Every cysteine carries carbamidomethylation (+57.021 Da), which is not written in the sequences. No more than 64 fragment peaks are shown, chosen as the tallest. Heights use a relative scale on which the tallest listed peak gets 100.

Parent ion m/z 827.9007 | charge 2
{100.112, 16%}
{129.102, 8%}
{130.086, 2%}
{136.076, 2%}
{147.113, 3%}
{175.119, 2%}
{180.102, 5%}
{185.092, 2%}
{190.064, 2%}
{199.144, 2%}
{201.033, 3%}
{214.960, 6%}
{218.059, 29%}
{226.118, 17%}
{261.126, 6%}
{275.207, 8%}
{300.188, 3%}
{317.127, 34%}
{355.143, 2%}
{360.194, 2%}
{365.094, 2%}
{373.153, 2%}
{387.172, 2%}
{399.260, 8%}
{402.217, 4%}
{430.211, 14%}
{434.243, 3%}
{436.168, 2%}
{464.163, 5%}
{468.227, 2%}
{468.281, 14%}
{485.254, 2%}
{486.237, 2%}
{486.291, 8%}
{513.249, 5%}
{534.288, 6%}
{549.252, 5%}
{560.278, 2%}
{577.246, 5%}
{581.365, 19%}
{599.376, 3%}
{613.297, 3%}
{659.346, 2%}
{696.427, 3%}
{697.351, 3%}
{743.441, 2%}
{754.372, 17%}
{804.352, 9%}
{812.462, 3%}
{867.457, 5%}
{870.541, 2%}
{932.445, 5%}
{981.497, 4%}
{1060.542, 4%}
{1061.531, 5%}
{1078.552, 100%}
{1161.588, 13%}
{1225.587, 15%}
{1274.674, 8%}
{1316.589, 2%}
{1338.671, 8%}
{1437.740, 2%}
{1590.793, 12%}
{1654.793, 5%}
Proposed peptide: GCVLM[+15.9949]PNIGYGSDKK
Reliability: 0.99
Modifications: oxidation on M5; Error: +0.8 ppm; Intensity explained: 65%; Neutral mass: 1653.787 Da
Annotated peaks: 129.10 y1-H2O, 130.09 y1-NH3, 136.08 Imm-Y, 147.11 y1, 190.06 a2, 218.06 b2, 261.13 LM[+15.9949] internal, 275.21 y2, 317.13 b3, 360.19 VLM[+15.9949] internal, 402.22 a4, 430.21 b4, 513.25 b5-CH4SO, 534.29 y5, 549.25 a5, 577.25 b5, 613.30 y11 2+, 697.35 y6, 754.37 y7, 867.46 y8, 981.50 y9, 1060.54 y10-H2O, 1061.53 y10-NH3, 1078.55 y10, 1161.59 y11-CH4SO, 1225.59 y11, 1274.67 y12-CH4SO, 1316.59 b13-CH4SO, 1338.67 y12, 1437.74 y13, 1654.79 parent

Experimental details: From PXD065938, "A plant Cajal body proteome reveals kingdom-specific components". Source species: Nicotiana benthamiana. Sample conditions: material: leaf; extract: streptavidin-enriched biotinylated proteins; treatment: biotin labelling; method: Q Exactive HF, top7; pooled peak list. The digestion used trypsin. Multiply charged fragments may be listed at their singly charged m/z, since the data were charge-deconvoluted.